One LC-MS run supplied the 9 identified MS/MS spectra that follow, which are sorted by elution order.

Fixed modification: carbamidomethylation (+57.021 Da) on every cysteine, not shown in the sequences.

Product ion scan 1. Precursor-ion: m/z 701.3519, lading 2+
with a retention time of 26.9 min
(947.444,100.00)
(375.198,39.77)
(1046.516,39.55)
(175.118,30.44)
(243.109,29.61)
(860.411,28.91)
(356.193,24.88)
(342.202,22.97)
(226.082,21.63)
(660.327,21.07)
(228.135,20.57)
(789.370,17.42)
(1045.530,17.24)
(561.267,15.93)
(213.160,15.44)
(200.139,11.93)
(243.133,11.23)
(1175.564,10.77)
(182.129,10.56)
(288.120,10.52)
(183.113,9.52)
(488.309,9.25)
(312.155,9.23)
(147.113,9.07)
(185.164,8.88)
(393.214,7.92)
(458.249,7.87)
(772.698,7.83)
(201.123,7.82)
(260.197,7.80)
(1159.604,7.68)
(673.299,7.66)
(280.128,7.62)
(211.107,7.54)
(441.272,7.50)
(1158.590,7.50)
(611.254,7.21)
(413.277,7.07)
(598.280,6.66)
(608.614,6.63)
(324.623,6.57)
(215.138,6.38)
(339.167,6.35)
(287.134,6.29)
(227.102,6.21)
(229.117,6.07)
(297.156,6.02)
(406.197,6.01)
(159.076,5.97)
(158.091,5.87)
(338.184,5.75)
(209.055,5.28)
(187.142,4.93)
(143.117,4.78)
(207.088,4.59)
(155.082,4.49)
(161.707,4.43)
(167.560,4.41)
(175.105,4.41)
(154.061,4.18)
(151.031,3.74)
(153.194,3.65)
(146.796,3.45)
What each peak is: 175.118 y1+, 375.198 y3+, 561.267 y5+, 660.327 y6+, 789.370 y7+, 860.411 y8+, 947.444 y9+, 1046.516 y10+, 228.135 b2+, 356.193 b3+, 158.091 y1-NH3+, 287.134 y2-NH3+, 211.107 b2-NH3+, 338.184 b3-H2O+, 339.167 b3-NH3+, 200.139 a2+, 159.076 int(SA), 201.123 int(EV-CO), 229.117 int(EV), 243.109 int(NQ), 288.120 int(SAE)
Sequences that fit: {"LNQVSAEVADAER": "99%"}
Formula: C57H96N18O23 | Source protein: Vacuolar protein sorting-associated protein vps5 (MMYC01_207920, A0A175VTC7) | Taxon: Madurella mycetomatis | Order not fixed by the main ion series: L1-N2, A9-D10, A11-E12

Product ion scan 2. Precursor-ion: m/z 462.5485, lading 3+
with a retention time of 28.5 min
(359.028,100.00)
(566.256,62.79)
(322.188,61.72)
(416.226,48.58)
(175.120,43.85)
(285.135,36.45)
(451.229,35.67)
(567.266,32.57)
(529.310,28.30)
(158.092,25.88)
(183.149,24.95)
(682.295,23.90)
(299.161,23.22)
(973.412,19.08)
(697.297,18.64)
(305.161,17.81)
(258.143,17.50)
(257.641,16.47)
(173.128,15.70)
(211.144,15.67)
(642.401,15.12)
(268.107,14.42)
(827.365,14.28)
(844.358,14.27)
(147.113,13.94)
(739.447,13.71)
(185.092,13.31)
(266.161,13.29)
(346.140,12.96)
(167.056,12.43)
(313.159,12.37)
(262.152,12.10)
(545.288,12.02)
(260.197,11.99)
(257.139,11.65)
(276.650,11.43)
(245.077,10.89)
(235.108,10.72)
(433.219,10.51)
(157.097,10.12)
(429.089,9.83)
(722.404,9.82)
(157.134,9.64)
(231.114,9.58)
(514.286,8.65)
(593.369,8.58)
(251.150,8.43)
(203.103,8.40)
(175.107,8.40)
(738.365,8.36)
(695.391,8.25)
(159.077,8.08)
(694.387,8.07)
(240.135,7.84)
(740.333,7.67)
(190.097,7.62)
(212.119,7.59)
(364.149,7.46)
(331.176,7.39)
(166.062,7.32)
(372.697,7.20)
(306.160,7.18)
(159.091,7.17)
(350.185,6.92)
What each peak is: 175.120 y1+, 322.188 y2+, 451.229 y3+, 566.256 y4+, 697.297 y5+, 844.358 y6+, 973.412 y7+, 285.135 b2+, 158.092 y1-NH3+, 305.161 y2-NH3+, 433.219 y3-H2O+, 257.139 a2+
Sequences that fit: {"FHKEFMDEFR": "99%"}
Formula: C64H88N16O17S | Source protein: Glutamate pyruvate transaminase (MMYC01_200025, A0A150ASR7) | Taxon: Madurella mycetomatis | Order not fixed by the main ion series: F1-H2

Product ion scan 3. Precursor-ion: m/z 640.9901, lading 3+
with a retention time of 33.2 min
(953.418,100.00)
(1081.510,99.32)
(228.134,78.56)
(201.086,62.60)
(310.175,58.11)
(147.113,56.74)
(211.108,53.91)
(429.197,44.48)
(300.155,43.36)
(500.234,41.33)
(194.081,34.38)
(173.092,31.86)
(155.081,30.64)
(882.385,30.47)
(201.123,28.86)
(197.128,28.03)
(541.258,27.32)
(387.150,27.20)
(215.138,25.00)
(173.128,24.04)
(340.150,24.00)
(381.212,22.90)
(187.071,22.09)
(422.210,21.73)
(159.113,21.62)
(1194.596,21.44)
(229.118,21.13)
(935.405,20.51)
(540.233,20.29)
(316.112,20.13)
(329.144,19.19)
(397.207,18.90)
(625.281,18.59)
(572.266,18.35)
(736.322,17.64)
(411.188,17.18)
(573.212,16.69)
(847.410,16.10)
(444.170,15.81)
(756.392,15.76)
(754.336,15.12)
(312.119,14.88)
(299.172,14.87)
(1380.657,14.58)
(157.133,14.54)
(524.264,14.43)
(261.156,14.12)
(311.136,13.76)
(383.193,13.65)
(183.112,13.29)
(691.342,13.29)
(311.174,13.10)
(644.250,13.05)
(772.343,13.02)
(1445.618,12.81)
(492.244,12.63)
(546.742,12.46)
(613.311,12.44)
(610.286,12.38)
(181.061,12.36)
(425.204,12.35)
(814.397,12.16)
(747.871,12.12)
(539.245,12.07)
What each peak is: 147.113 y1+, 310.175 y2+, 381.212 y3+, 625.281 y5+, 882.385 y7+, 953.418 y8+, 1081.510 y9+, 541.258 y9++, 1194.596 y10+, 1380.657 y12+, 847.410 y15++, 228.134 b2+, 299.172 b3+, 492.244 y4-H2O+, 935.405 y8-H2O+, 211.108 b2-NH3+, 411.188 b4-NH3+, 524.264 b5-NH3+, 173.092 int(AE-CO), 187.071 int(DA), 201.086 int(AE), 201.123 int(ID-CO), 229.118 int(ID), 300.155 int(IDA), 311.136 int(QAE-H2O), 316.112 int(DEA), 329.144 int(QAE), 429.197 int(AEID), 444.170 int(AEQD)
Sequences that fit: {"VQAEIDAIKAEQDEAYK": "99%"}
Formula: C83H133N21O31 | Source protein: Nuclear segregation protein BFR1 (MMYC01_200997, A0A175WF23) | Taxon: Madurella mycetomatis | Order not fixed by the main ion series: V1-Q2, E4-I5, D6-A7, E11-Q12, D13-E14

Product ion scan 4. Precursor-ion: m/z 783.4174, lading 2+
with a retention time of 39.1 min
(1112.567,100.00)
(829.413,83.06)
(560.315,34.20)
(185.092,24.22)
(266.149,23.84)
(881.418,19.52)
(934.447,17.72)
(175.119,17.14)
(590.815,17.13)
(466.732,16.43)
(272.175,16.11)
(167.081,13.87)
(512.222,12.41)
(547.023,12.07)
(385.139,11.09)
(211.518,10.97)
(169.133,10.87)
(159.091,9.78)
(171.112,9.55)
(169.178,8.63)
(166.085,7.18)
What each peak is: 175.119 y1+, 560.315 y5+, 829.413 y8+, 1112.567 y11+, 171.112 b2+, 167.081 int(SP-H2O), 185.092 int(SP)
Sequences that fit: {"AVSPVPSVPGDANISR": "90%"}
Formula: C67H112N20O23 | Source protein: Uncharacterized protein (MMYC01_210655, A0A175VP14) | Taxon: Madurella mycetomatis | Order not fixed by the main ion series: A1-V2, S3-V5, P6-V8, P9-D11, A12-S15

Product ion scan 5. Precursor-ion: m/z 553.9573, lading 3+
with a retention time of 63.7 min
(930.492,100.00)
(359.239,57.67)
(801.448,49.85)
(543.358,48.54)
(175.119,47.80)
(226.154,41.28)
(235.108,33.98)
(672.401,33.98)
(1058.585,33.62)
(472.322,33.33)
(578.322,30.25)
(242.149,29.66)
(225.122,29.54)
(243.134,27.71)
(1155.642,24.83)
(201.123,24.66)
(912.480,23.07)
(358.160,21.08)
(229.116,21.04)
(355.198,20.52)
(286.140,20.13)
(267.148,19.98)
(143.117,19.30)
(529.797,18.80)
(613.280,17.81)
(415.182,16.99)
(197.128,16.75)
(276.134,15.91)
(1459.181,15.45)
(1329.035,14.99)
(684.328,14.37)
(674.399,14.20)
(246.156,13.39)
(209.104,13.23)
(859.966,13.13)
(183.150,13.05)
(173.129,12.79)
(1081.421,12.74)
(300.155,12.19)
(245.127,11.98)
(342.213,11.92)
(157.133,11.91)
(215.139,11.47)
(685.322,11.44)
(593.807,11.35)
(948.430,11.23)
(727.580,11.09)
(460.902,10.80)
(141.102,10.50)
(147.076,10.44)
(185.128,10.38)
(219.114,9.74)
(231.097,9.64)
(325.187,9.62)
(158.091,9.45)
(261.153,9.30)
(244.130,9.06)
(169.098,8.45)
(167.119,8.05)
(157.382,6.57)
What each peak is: 175.119 y1+, 246.156 y2+, 359.239 y3+, 472.322 y4+, 543.358 y5+, 672.401 y6+, 801.448 y7+, 930.492 y8+, 1058.585 y9+, 529.797 y9++, 1155.642 y10+, 578.322 y10++, 243.134 b2+, 358.160 b3+, 158.091 y1-NH3+, 342.213 y3-NH3+, 912.480 y8-H2O+, 225.122 b2-H2O+, 215.139 a2+, 157.133 int(AI-CO), 185.128 int(AI), 201.123 int(ID-CO), 226.154 int(PK), 229.116 int(ID), 245.127 int(FP), 355.198 int(PKE), 613.280 int(PKEEE)
Sequences that fit: {"[Acetyl]-SIDFPKEEEAIIAR": "99%"}
Formula: C74H118N18O25 | Source protein: Isoleucine--tRNA ligase, cytoplasmic (MMYC01_202023, A0A175WCW8) | Taxon: Madurella mycetomatis | Order not fixed by the main ion series: S1-I2

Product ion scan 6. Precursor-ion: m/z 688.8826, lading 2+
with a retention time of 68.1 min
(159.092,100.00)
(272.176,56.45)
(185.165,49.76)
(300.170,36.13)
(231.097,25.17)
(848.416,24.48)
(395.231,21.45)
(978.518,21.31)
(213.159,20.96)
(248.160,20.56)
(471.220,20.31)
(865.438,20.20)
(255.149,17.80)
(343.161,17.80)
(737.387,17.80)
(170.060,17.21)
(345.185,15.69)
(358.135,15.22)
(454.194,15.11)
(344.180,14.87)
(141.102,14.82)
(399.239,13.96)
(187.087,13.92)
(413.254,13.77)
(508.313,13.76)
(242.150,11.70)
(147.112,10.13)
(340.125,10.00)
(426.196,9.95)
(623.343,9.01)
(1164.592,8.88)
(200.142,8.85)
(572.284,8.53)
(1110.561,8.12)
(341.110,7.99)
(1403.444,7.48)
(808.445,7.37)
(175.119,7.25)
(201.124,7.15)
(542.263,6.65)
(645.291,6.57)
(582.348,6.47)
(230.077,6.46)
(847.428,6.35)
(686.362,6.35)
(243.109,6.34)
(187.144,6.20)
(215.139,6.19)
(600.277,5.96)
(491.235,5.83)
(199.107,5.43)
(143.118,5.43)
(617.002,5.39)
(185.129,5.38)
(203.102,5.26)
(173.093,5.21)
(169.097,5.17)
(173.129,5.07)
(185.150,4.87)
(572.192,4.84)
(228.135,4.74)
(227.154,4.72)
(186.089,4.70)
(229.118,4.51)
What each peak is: 147.112 y1+, 248.160 y2+, 395.231 y3+, 508.313 y4+, 623.343 y5+, 737.387 y6+, 865.438 y7+, 978.518 y8+, 1164.592 y9+, 213.159 b2+, 399.239 b3+, 847.428 y7-H2O+, 848.416 y7-NH3+, 185.165 a2+, 201.124 int(DL-CO), 229.118 int(DL), 230.077 int(ND), 242.150 int(IQ), 243.109 int(QN), 272.176 int(IW-CO), 300.170 int(IW), 343.161 int(NDL), 358.135 int(QND), 413.254 int(IWI), 471.220 int(IQND), 159.092 imm W
Sequences that fit: {"VIWIQNDLFTK": "99%"}
Formula: C66H101N15O17 | Source protein: Globin-sensor domain-containing protein (MMYC01_206306, A0A175VX62) | Taxon: Madurella mycetomatis | Order not fixed by the main ion series: V1-I2

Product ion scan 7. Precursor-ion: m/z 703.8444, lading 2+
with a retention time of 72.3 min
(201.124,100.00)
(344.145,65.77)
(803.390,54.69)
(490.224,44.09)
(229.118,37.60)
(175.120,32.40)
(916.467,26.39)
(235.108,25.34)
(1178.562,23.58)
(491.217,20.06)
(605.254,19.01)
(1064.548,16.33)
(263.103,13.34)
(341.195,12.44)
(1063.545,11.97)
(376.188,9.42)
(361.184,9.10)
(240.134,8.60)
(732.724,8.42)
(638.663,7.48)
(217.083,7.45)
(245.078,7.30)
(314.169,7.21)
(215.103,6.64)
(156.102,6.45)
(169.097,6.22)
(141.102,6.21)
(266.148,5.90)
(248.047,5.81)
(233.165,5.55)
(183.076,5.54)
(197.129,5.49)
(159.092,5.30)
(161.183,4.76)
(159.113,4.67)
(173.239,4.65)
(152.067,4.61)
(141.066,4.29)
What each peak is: 175.120 y1+, 361.184 y3+, 490.224 y4+, 605.254 y5+, 803.390 y7+, 916.467 y8+, 1063.545 y9+, 1178.562 y10+, 229.118 b2+, 344.145 b3+, 491.217 b4+, 201.124 a2+, 215.103 int(VD), 217.083 int(DE-CO), 235.108 int(DF-CO), 245.078 int(DE), 263.103 int(DF), 314.169 int(VVD), 376.188 int(IDF)
Sequences that fit: {"DIDFLVVDEADR": "99%"}
Formula: C61H95N15O23 | Source protein: ATP-dependent RNA helicase (MMYC01_207617, A0A175W022) | Taxon: Madurella mycetomatis | Order not fixed by the main ion series: D1-I2, A10-D11

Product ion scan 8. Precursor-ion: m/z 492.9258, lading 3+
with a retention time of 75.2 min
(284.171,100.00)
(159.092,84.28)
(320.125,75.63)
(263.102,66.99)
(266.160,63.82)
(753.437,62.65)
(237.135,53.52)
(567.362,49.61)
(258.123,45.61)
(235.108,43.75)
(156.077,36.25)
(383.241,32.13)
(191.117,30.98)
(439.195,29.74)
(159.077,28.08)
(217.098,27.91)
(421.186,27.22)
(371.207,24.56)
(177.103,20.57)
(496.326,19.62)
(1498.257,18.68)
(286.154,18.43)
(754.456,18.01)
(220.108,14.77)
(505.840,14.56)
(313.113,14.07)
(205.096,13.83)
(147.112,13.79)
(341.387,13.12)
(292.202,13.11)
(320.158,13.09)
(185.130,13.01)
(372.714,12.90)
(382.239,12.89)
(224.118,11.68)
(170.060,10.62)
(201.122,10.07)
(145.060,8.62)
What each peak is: 147.112 y1+, 284.171 y2+, 383.241 y3+, 496.326 y4+, 567.362 y5+, 753.437 y6+, 159.077 b2+, 266.160 y2-H2O+, 320.125 int(FDG), 371.207 int(WAI), 159.092 imm W
Sequences that fit: {"SAFDGFVWAIVHK": "99%"}
Formula: C72H101N17O17 | Source protein: Coiled-coil domain-containing protein 47 (MMYC01_203123, A0A175W7P7) | Taxon: Madurella mycetomatis | Order not fixed by the main ion series: S1-A2, F3-V7

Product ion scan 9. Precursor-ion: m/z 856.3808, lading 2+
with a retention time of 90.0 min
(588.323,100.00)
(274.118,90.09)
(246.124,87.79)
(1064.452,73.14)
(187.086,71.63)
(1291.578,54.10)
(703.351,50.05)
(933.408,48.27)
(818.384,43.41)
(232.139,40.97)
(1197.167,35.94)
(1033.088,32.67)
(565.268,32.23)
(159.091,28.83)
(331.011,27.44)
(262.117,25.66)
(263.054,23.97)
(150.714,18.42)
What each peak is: 232.139 y2+, 588.323 y5+, 703.351 y6+, 818.384 y7+, 933.408 y8+, 1064.452 y9+, 1291.578 y11+, 274.118 b2+, 246.124 a2+, 262.117 int(FN), 159.091 imm W
Sequences that fit: {"SWFNLMDDDGWIGR": "99%"}
Formula: C77H106N20O23S | Source protein: Mannosyl-oligosaccharide glucosidase (MMYC01_208999, A0A175VV56) | Taxon: Madurella mycetomatis | Order not fixed by the main ion series: S1-W2, N4-L5, G10-I12, G13-R14

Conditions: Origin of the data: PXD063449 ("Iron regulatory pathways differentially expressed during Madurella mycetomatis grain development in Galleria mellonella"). Origin (species): Madurella mycetomatis. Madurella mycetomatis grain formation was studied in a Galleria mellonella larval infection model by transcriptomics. Sample details: strain: MM55; material: mycelia; treatment: iron limitation; time: 7 days; medium: iron-deplete yeast nitrogen base with glucose and glutamine, pH 6.5; extract: SDS lysate, FASP tryptic digest. Digest: trypsin. Acquisition: HCD on Q Exactive.